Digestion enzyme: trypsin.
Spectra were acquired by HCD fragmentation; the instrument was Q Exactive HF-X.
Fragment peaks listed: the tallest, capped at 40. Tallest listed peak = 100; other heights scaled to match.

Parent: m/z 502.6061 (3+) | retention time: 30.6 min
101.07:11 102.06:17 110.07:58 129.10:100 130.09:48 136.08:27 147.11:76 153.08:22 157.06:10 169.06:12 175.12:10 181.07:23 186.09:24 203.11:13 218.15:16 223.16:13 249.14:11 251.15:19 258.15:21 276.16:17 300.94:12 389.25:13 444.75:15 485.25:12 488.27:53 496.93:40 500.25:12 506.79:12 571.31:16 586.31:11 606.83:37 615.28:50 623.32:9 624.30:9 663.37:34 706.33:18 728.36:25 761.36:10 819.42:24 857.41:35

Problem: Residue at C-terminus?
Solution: K, that is, lysine.

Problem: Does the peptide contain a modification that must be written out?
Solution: Yes. Reportable: carbamylation on the N-terminus.

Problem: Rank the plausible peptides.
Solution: (+43.01)-HLAENRPEGLQAK
Confidence: 90%
Other contenders: n/a

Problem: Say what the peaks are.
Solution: y1-H2O at 129.10; y1 at 147.11; imm(H) at 110.07; y1-NH3 at 130.09; prec-NH3 3+ at 496.93; y11 2+ at 606.83; y12 2+ at 663.37; b1 at 181.07; a1 at 153.08; imm(E) at 102.06; y10 2+ at 571.31; y2 at 218.15; y9 2+ at 506.79; imm(Q) at 101.07